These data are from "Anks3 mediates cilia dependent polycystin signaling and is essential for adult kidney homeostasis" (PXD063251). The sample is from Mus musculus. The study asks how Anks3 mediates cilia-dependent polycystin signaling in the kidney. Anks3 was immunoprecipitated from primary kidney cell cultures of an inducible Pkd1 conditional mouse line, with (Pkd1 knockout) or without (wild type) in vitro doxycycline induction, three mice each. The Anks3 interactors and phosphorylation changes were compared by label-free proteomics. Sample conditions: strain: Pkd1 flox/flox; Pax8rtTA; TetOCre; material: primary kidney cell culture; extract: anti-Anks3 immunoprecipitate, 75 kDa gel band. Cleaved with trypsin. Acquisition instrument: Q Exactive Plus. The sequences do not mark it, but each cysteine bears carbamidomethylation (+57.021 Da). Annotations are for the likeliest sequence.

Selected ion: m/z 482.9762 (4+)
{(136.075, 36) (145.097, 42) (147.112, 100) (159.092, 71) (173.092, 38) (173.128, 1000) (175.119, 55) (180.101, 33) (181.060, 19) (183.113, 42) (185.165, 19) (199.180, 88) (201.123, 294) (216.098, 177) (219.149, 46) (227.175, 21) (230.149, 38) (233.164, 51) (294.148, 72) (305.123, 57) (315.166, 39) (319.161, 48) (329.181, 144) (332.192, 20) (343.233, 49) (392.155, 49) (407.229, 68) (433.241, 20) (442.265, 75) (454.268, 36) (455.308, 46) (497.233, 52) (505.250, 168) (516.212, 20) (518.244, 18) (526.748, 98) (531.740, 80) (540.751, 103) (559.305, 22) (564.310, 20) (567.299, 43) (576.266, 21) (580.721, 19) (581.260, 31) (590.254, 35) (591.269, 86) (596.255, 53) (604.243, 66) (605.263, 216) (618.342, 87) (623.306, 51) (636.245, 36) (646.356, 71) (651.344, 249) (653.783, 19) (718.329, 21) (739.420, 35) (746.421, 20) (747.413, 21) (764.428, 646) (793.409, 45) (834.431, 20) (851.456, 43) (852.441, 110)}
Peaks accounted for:
ion	m/z
b2	216.10
b3	329.18
y1	147.11
b4	442.27
y2	294.15
y3	407.23
y9²⁺	497.23
y5	623.31
y3-CH4SO	343.23
y2-CH4SO	230.15
y11-H2O²⁺	636.25
y5-CH4SO	559.31
y10²⁺	580.72
Likeliest peptide: SQLIVVEEGSEPSELM(+15.99)K with a calcium ion in place of two protons (+37.947 Da) (unlocalised)
Chance of being right: 40%
Next best: none
Neutral mass: 1927.876 Da